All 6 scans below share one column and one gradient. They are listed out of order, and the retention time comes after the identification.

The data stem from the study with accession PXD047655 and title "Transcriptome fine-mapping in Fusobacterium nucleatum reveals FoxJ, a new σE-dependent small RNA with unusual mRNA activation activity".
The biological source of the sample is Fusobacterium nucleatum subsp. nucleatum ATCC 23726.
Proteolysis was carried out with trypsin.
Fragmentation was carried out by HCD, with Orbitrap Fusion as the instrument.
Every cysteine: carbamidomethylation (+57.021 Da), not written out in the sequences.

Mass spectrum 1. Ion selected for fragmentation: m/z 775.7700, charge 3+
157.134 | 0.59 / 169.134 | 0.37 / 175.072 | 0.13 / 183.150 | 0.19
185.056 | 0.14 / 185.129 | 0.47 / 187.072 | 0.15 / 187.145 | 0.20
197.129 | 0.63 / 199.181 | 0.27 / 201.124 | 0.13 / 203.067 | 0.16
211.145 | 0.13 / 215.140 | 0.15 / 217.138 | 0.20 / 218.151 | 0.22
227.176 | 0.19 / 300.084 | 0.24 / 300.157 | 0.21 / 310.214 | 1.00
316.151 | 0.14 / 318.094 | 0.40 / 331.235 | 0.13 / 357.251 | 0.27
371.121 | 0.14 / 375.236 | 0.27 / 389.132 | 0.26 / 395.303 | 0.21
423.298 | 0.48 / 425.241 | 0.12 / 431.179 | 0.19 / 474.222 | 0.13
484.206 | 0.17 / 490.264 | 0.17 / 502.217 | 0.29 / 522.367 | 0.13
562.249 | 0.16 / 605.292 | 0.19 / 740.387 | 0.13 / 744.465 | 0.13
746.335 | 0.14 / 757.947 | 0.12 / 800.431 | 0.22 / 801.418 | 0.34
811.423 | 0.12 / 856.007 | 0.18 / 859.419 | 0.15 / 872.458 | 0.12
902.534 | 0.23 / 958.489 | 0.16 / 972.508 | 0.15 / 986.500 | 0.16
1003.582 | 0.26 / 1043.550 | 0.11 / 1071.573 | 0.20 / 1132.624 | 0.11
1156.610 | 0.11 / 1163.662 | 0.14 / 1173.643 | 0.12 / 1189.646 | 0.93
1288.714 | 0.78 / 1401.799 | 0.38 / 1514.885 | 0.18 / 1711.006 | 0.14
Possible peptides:
#1 IADSDLPVLIVGETGTGKDIIAK	very high
What each peak is:
157.134 | 0.59 [a2] / 169.134 | 0.37 [none] / 175.072 | 0.13 [none] / 183.150 | 0.19 [none]
185.056 | 0.14 [none] / 185.129 | 0.47 [b2] / 187.072 | 0.15 [none] / 187.145 | 0.20 [none]
197.129 | 0.63 [none] / 199.181 | 0.27 [none] / 201.124 | 0.13 [y2-NH3] / 203.067 | 0.16 [none]
211.145 | 0.13 [none] / 215.140 | 0.15 [none] / 217.138 | 0.20 [none] / 218.151 | 0.22 [y2]
227.176 | 0.19 [none] / 300.084 | 0.24 [internal DSD-H2O] / 300.157 | 0.21 [b3] / 310.214 | 1.00 [internal LPV]
316.151 | 0.14 [internal SDL] / 318.094 | 0.40 [internal DSD] / 331.235 | 0.13 [y3] / 357.251 | 0.27 [none]
371.121 | 0.14 [none] / 375.236 | 0.27 [none] / 389.132 | 0.26 [internal ADSD] / 395.303 | 0.21 [none]
423.298 | 0.48 [internal LPVL] / 425.241 | 0.12 [internal DLPV] / 431.179 | 0.19 [internal DSDL] / 474.222 | 0.13 [a5]
484.206 | 0.17 [b5-H2O] / 490.264 | 0.17 [none] / 502.217 | 0.29 [b5] / 522.367 | 0.13 [internal PVLIV]
562.249 | 0.16 [none] / 605.292 | 0.19 [none] / 740.387 | 0.13 [none] / 744.465 | 0.13 [y7]
746.335 | 0.14 [none] / 757.947 | 0.12 [y15(2+)] / 800.431 | 0.22 [none] / 801.418 | 0.34 [none]
811.423 | 0.12 [b8] / 856.007 | 0.18 [y17(2+)] / 859.419 | 0.15 [none] / 872.458 | 0.12 [none]
902.534 | 0.23 [y9] / 958.489 | 0.16 [none] / 972.508 | 0.15 [none] / 986.500 | 0.16 [none]
1003.582 | 0.26 [y10] / 1043.550 | 0.11 [none] / 1071.573 | 0.20 [none] / 1132.624 | 0.11 [y11]
1156.610 | 0.11 [none] / 1163.662 | 0.14 [none] / 1173.643 | 0.12 [none] / 1189.646 | 0.93 [y12]
1288.714 | 0.78 [y13] / 1401.799 | 0.38 [y14] / 1514.885 | 0.18 [y15] / 1711.006 | 0.14 [y17]
RT (min): 102.3

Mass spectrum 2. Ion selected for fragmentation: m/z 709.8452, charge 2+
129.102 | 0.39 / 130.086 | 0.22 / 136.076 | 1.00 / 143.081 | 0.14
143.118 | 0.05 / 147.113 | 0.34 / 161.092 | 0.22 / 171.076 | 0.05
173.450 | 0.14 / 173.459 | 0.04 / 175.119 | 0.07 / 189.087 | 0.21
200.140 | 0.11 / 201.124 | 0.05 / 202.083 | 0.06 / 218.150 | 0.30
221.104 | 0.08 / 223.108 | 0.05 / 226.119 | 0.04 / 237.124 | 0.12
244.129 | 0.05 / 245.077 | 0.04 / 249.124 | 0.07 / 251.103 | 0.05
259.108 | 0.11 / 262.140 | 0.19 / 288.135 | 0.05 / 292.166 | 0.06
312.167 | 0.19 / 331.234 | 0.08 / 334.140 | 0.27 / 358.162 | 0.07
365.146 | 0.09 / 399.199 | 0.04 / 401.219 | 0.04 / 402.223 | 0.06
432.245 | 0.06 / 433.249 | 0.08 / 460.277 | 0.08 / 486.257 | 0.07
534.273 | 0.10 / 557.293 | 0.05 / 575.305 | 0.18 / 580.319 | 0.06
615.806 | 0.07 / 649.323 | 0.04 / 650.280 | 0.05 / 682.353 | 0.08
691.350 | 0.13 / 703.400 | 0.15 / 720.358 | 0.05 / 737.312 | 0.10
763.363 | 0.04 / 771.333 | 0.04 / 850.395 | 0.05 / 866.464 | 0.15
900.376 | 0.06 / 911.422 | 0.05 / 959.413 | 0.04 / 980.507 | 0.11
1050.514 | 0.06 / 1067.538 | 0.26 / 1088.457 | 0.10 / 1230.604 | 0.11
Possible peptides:
#1 STYSNYKDEIAK	very high
What each peak is:
129.102 | 0.39 [y1-H2O] / 130.086 | 0.22 [y1-NH3] / 136.076 | 1.00 [immonium Y] / 143.081 | 0.14 [none]
143.118 | 0.05 [none] / 147.113 | 0.34 [y1] / 161.092 | 0.22 [a2] / 171.076 | 0.05 [b2-H2O]
173.450 | 0.14 [none] / 173.459 | 0.04 [none] / 175.119 | 0.07 [none] / 189.087 | 0.21 [b2]
200.140 | 0.11 [y2-H2O] / 201.124 | 0.05 [y2-NH3] / 202.083 | 0.06 [internal SN] / 218.150 | 0.30 [y2]
221.104 | 0.08 [none] / 223.108 | 0.05 [internal YS-CO] / 226.119 | 0.04 [none] / 237.124 | 0.12 [none]
244.129 | 0.05 [internal KD] / 245.077 | 0.04 [internal DE] / 249.124 | 0.07 [none] / 251.103 | 0.05 [internal YS]
259.108 | 0.11 [none] / 262.140 | 0.19 [none] / 288.135 | 0.05 [none] / 292.166 | 0.06 [internal YK]
312.167 | 0.19 [none] / 331.234 | 0.08 [y3] / 334.140 | 0.27 [b3-H2O] / 358.162 | 0.07 [internal DEI]
365.146 | 0.09 [internal YSN] / 399.199 | 0.04 [none] / 401.219 | 0.04 [none] / 402.223 | 0.06 [none]
432.245 | 0.06 [none] / 433.249 | 0.08 [none] / 460.277 | 0.08 [y4] / 486.257 | 0.07 [internal KDEI]
534.273 | 0.10 [y9(2+)] / 557.293 | 0.05 [y5-H2O] / 575.305 | 0.18 [y5] / 580.319 | 0.06 [none]
615.806 | 0.07 [y10(2+)] / 649.323 | 0.04 [none] / 650.280 | 0.05 [none] / 682.353 | 0.08 [none]
691.350 | 0.13 [none] / 703.400 | 0.15 [y6] / 720.358 | 0.05 [none] / 737.312 | 0.10 [none]
763.363 | 0.04 [none] / 771.333 | 0.04 [none] / 850.395 | 0.05 [none] / 866.464 | 0.15 [y7]
900.376 | 0.06 [none] / 911.422 | 0.05 [none] / 959.413 | 0.04 [b8] / 980.507 | 0.11 [y8]
1050.514 | 0.06 [y9-NH3] / 1067.538 | 0.26 [y9] / 1088.457 | 0.10 [b9] / 1230.604 | 0.11 [y10]
RT (min): 45.9

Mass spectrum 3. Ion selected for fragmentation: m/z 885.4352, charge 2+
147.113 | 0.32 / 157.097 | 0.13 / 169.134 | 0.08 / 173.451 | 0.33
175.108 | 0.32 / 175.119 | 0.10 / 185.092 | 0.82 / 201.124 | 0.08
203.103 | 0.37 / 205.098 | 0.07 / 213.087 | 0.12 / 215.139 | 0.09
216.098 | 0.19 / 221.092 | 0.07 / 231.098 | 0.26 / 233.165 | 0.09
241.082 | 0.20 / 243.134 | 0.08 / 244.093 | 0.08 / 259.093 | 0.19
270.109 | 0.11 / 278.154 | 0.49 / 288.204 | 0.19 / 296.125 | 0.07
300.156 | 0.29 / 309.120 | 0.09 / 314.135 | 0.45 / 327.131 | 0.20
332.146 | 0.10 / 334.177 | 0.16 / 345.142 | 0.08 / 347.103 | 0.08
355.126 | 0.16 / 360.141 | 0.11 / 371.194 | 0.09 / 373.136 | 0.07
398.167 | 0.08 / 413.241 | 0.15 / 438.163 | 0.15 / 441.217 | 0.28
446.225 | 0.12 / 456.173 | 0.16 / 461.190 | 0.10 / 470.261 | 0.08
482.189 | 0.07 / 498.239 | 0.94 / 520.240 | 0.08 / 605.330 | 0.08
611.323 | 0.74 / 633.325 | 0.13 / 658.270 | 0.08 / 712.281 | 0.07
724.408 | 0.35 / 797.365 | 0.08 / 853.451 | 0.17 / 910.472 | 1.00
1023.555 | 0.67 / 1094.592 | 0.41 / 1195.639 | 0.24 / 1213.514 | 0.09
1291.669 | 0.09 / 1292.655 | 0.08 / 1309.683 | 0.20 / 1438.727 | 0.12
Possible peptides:
#1 TTEENTALGEILGYMK	very high
What each peak is:
147.113 | 0.32 [y1] / 157.097 | 0.13 [none] / 169.134 | 0.08 [none] / 173.451 | 0.33 [none]
175.108 | 0.32 [a2] / 175.119 | 0.10 [none] / 185.092 | 0.82 [b2-H2O] / 201.124 | 0.08 [none]
203.103 | 0.37 [b2] / 205.098 | 0.07 [none] / 213.087 | 0.12 [internal TE-H2O] / 215.139 | 0.09 [internal EI-CO]
216.098 | 0.19 [internal NT] / 221.092 | 0.07 [internal GY] / 231.098 | 0.26 [internal TE] / 233.165 | 0.09 [none]
241.082 | 0.20 [internal EE-H2O] / 243.134 | 0.08 [internal EI] / 244.093 | 0.08 [internal EN] / 259.093 | 0.19 [internal EE]
270.109 | 0.11 [none] / 278.154 | 0.49 [y2] / 288.204 | 0.19 [none] / 296.125 | 0.07 [none]
300.156 | 0.29 [internal LGE] / 309.120 | 0.09 [none] / 314.135 | 0.45 [b3-H2O] / 327.131 | 0.20 [internal ENT-H2O]
332.146 | 0.10 [b3] / 334.177 | 0.16 [internal LGY] / 345.142 | 0.08 [internal ENT] / 347.103 | 0.08 [none]
355.126 | 0.16 [internal EEN-H2O] / 360.141 | 0.11 [internal TEE] / 371.194 | 0.09 [internal ALGE] / 373.136 | 0.07 [internal EEN]
398.167 | 0.08 [none] / 413.241 | 0.15 [internal LGEI] / 438.163 | 0.15 [none] / 441.217 | 0.28 [y3]
446.225 | 0.12 [none] / 456.173 | 0.16 [none] / 461.190 | 0.10 [b4] / 470.261 | 0.08 [none]
482.189 | 0.07 [none] / 498.239 | 0.94 [y4] / 520.240 | 0.08 [none] / 605.330 | 0.08 [none]
611.323 | 0.74 [y5] / 633.325 | 0.13 [none] / 658.270 | 0.08 [b6-H2O] / 712.281 | 0.07 [none]
724.408 | 0.35 [y6] / 797.365 | 0.08 [none] / 853.451 | 0.17 [y7] / 910.472 | 1.00 [y8]
1023.555 | 0.67 [y9] / 1094.592 | 0.41 [y10] / 1195.639 | 0.24 [y11] / 1213.514 | 0.09 [none]
1291.669 | 0.09 [y12-H2O] / 1292.655 | 0.08 [y12-NH3] / 1309.683 | 0.20 [y12] / 1438.727 | 0.12 [y13]
RT (min): 117.7

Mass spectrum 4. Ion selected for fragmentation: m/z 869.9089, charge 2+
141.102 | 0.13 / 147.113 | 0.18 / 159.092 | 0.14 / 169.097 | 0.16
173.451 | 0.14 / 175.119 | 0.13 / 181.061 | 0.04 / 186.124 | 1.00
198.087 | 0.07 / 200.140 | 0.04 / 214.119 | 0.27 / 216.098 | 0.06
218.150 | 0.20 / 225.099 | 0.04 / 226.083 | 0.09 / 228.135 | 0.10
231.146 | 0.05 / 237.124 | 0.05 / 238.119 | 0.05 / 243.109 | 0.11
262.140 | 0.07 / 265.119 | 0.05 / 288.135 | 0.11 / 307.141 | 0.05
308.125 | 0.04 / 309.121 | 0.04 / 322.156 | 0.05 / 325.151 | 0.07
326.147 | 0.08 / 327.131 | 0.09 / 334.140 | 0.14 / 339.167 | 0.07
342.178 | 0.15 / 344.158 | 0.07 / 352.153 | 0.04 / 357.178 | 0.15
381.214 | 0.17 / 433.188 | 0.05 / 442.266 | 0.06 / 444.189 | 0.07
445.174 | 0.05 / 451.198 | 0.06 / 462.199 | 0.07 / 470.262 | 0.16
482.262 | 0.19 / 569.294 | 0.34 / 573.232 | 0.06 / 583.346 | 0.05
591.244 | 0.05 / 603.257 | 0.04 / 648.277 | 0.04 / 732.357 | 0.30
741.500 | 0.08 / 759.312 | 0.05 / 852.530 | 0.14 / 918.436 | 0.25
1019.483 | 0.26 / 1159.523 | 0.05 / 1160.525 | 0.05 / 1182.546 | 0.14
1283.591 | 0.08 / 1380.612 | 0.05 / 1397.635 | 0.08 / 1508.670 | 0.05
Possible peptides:
#1 NVQNTYTWYSTYAK	very high
What each peak is:
141.102 | 0.13 [none] / 147.113 | 0.18 [y1] / 159.092 | 0.14 [immonium W] / 169.097 | 0.16 [none]
173.451 | 0.14 [none] / 175.119 | 0.13 [none] / 181.061 | 0.04 [none] / 186.124 | 1.00 [a2]
198.087 | 0.07 [internal NT-H2O] / 200.140 | 0.04 [y2-H2O] / 214.119 | 0.27 [b2] / 216.098 | 0.06 [internal NT]
218.150 | 0.20 [y2] / 225.099 | 0.04 [none] / 226.083 | 0.09 [none] / 228.135 | 0.10 [internal VQ]
231.146 | 0.05 [none] / 237.124 | 0.05 [internal TY-CO] / 238.119 | 0.05 [none] / 243.109 | 0.11 [internal QN]
262.140 | 0.07 [none] / 265.119 | 0.05 [internal TY] / 288.135 | 0.11 [internal TW] / 307.141 | 0.05 [none]
308.125 | 0.04 [none] / 309.121 | 0.04 [none] / 322.156 | 0.05 [none] / 325.151 | 0.07 [b3-NH3]
326.147 | 0.08 [internal QNT-H2O] / 327.131 | 0.09 [none] / 334.140 | 0.14 [internal YST-H2O] / 339.167 | 0.07 [none]
342.178 | 0.15 [b3] / 344.158 | 0.07 [internal QNT] / 352.153 | 0.04 [internal YST] / 357.178 | 0.15 [none]
381.214 | 0.17 [y3] / 433.188 | 0.05 [internal YTW-H2O] / 442.266 | 0.06 [none] / 444.189 | 0.07 [none]
445.174 | 0.05 [none] / 451.198 | 0.06 [internal YTW] / 462.199 | 0.07 [none] / 470.262 | 0.16 [none]
482.262 | 0.19 [y4] / 569.294 | 0.34 [y5] / 573.232 | 0.06 [none] / 583.346 | 0.05 [none]
591.244 | 0.05 [none] / 603.257 | 0.04 [none] / 648.277 | 0.04 [none] / 732.357 | 0.30 [y6]
741.500 | 0.08 [none] / 759.312 | 0.05 [none] / 852.530 | 0.14 [none] / 918.436 | 0.25 [y7]
1019.483 | 0.26 [y8] / 1159.523 | 0.05 [none] / 1160.525 | 0.05 [none] / 1182.546 | 0.14 [y9]
1283.591 | 0.08 [y10] / 1380.612 | 0.05 [y11-NH3] / 1397.635 | 0.08 [y11] / 1508.670 | 0.05 [y12-NH3]
RT (min): 80.3

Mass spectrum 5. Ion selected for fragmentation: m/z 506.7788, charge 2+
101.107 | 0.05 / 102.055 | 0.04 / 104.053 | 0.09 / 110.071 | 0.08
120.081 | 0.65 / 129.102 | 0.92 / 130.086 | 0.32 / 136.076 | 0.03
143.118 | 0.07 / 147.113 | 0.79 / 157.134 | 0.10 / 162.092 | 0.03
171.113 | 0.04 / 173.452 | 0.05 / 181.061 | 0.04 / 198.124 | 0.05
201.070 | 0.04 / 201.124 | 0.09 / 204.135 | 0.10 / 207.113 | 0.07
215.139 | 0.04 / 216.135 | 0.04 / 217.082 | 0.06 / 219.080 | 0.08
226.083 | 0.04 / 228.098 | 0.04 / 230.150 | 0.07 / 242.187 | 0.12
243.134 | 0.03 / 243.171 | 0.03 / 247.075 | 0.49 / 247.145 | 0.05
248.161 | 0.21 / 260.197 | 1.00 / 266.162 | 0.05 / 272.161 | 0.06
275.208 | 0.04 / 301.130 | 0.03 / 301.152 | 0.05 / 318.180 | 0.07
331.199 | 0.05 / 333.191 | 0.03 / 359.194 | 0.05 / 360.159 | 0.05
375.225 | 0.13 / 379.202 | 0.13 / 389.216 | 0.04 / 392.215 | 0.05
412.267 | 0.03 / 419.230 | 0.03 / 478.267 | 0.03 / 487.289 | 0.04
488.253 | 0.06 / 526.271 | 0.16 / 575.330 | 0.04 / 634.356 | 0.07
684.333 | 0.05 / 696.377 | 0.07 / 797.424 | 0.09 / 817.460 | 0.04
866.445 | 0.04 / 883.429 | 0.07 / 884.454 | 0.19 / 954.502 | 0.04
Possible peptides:
#1 KSTGIFMTK	very high
What each peak is:
101.107 | 0.05 [a1] / 102.055 | 0.04 [none] / 104.053 | 0.09 [immonium M] / 110.071 | 0.08 [none]
120.081 | 0.65 [immonium F] / 129.102 | 0.92 [y1-H2O] / 130.086 | 0.32 [y1-NH3] / 136.076 | 0.03 [none]
143.118 | 0.07 [none] / 147.113 | 0.79 [y1] / 157.134 | 0.10 [none] / 162.092 | 0.03 [none]
171.113 | 0.04 [none] / 173.452 | 0.05 [none] / 181.061 | 0.04 [none] / 198.124 | 0.05 [b2-H2O]
201.070 | 0.04 [none] / 201.124 | 0.09 [none] / 204.135 | 0.10 [none] / 207.113 | 0.07 [none]
215.139 | 0.04 [none] / 216.135 | 0.04 [b2] / 217.082 | 0.06 [none] / 219.080 | 0.08 [none]
226.083 | 0.04 [none] / 228.098 | 0.04 [none] / 230.150 | 0.07 [y2-H2O] / 242.187 | 0.12 [none]
243.134 | 0.03 [none] / 243.171 | 0.03 [none] / 247.075 | 0.49 [none] / 247.145 | 0.05 [none]
248.161 | 0.21 [y2] / 260.197 | 1.00 [none] / 266.162 | 0.05 [none] / 272.161 | 0.06 [internal TGI]
275.208 | 0.04 [none] / 301.130 | 0.03 [none] / 301.152 | 0.05 [none] / 318.180 | 0.07 [internal GIF]
331.199 | 0.05 [none] / 333.191 | 0.03 [none] / 359.194 | 0.05 [internal STGI] / 360.159 | 0.05 [none]
375.225 | 0.13 [none] / 379.202 | 0.13 [y3] / 389.216 | 0.04 [none] / 392.215 | 0.05 [none]
412.267 | 0.03 [none] / 419.230 | 0.03 [internal TGIF] / 478.267 | 0.03 [none] / 487.289 | 0.04 [b5]
488.253 | 0.06 [none] / 526.271 | 0.16 [y4] / 575.330 | 0.04 [none] / 634.356 | 0.07 [b6]
684.333 | 0.05 [none] / 696.377 | 0.07 [y6] / 797.424 | 0.09 [y7] / 817.460 | 0.04 [none]
866.445 | 0.04 [b8] / 883.429 | 0.07 [none] / 884.454 | 0.19 [y8] / 954.502 | 0.04 [none]
RT (min): 43.8

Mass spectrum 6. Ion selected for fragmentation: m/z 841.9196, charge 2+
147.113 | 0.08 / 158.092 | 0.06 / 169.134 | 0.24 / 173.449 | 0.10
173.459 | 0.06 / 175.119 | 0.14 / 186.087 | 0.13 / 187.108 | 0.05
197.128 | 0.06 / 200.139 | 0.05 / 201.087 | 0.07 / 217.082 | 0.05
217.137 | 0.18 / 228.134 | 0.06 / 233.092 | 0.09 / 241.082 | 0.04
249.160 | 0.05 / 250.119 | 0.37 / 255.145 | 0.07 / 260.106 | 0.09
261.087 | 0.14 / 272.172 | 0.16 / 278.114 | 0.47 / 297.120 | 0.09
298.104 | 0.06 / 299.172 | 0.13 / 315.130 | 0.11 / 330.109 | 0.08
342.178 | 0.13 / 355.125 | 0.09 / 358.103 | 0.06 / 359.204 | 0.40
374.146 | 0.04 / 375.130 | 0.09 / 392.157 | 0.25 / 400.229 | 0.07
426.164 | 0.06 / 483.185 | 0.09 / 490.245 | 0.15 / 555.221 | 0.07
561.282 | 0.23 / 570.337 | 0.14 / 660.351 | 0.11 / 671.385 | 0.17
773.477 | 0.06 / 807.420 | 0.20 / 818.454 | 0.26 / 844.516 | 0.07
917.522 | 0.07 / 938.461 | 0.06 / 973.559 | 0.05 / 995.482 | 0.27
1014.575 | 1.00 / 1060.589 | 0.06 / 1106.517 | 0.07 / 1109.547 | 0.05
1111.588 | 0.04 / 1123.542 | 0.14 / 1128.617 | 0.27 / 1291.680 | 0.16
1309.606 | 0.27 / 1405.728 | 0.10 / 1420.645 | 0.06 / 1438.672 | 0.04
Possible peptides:
#1 NYNYNPVFTGIQPR	very high
What each peak is:
147.113 | 0.08 [none] / 158.092 | 0.06 [y1-NH3] / 169.134 | 0.24 [internal PV-CO] / 173.449 | 0.10 [none]
173.459 | 0.06 [none] / 175.119 | 0.14 [y1] / 186.087 | 0.13 [none] / 187.108 | 0.05 [none]
197.128 | 0.06 [internal PV] / 200.139 | 0.05 [none] / 201.087 | 0.07 [none] / 217.082 | 0.05 [none]
217.137 | 0.18 [none] / 228.134 | 0.06 [none] / 233.092 | 0.09 [none] / 241.082 | 0.04 [none]
249.160 | 0.05 [none] / 250.119 | 0.37 [a2] / 255.145 | 0.07 [y2-NH3] / 260.106 | 0.09 [b2-H2O]
261.087 | 0.14 [b2-NH3] / 272.172 | 0.16 [y2] / 278.114 | 0.47 [b2] / 297.120 | 0.09 [none]
298.104 | 0.06 [none] / 299.172 | 0.13 [internal GIQ] / 315.130 | 0.11 [none] / 330.109 | 0.08 [none]
342.178 | 0.13 [none] / 355.125 | 0.09 [none] / 358.103 | 0.06 [none] / 359.204 | 0.40 [none]
374.146 | 0.04 [b3-H2O] / 375.130 | 0.09 [b3-NH3] / 392.157 | 0.25 [b3] / 400.229 | 0.07 [y3]
426.164 | 0.06 [none] / 483.185 | 0.09 [none] / 490.245 | 0.15 [none] / 555.221 | 0.07 [b4]
561.282 | 0.23 [none] / 570.337 | 0.14 [y5] / 660.351 | 0.11 [none] / 671.385 | 0.17 [y6]
773.477 | 0.06 [none] / 807.420 | 0.20 [none] / 818.454 | 0.26 [y7] / 844.516 | 0.07 [none]
917.522 | 0.07 [y8] / 938.461 | 0.06 [none] / 973.559 | 0.05 [none] / 995.482 | 0.27 [none]
1014.575 | 1.00 [y9] / 1060.589 | 0.06 [none] / 1106.517 | 0.07 [none] / 1109.547 | 0.05 [none]
1111.588 | 0.04 [y10-NH3] / 1123.542 | 0.14 [none] / 1128.617 | 0.27 [y10] / 1291.680 | 0.16 [y11]
1309.606 | 0.27 [none] / 1405.728 | 0.10 [y12] / 1420.645 | 0.06 [none] / 1438.672 | 0.04 [none]
Likely co-fragmented peptide: LMQGEQGMFVAMPSR (2+), giving 359.204 = y3; 490.245 = y4; 561.282 = y5; 660.351 = y6; 807.420 = y7; 938.461 = y8; 995.482 = y9; 1123.542 = y10; 1309.606 = y12; 1420.645 = b13
RT (min): 83.9